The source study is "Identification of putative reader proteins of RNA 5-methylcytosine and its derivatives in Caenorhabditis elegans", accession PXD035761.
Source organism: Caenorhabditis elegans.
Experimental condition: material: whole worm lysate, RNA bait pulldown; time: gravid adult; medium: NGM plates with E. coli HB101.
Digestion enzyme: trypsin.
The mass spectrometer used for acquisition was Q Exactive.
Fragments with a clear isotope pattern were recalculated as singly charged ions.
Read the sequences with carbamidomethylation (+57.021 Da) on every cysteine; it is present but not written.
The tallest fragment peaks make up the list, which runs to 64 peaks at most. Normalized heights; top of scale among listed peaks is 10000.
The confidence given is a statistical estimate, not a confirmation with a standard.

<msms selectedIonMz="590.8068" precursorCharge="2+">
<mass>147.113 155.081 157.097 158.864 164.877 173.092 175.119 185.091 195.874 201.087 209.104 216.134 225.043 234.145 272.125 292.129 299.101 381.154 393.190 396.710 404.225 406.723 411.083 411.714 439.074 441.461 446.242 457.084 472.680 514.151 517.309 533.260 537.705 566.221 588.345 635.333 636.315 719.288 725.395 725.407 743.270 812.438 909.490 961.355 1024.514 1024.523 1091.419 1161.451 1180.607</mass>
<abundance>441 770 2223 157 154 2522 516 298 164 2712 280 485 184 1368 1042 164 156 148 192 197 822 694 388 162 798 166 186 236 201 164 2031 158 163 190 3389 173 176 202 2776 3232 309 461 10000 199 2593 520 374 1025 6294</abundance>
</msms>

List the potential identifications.
- GVDPSHAITGAR (0.99)

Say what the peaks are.
909.490	y(9)+
1180.607	p+
588.345	y(6)+
725.407	y(7)+
1024.514	y(10)+
157.097	b(2)+
517.309	y(5)+
272.125	b(3)+
404.225	y(4)+
406.723	y(8)++
175.119	y(1)+
812.438	y(8)+
185.091	int. PS
209.104	int. HA
393.190	int. PSHA
446.242	y(9)-H2O++

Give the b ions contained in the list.
b2 and b3.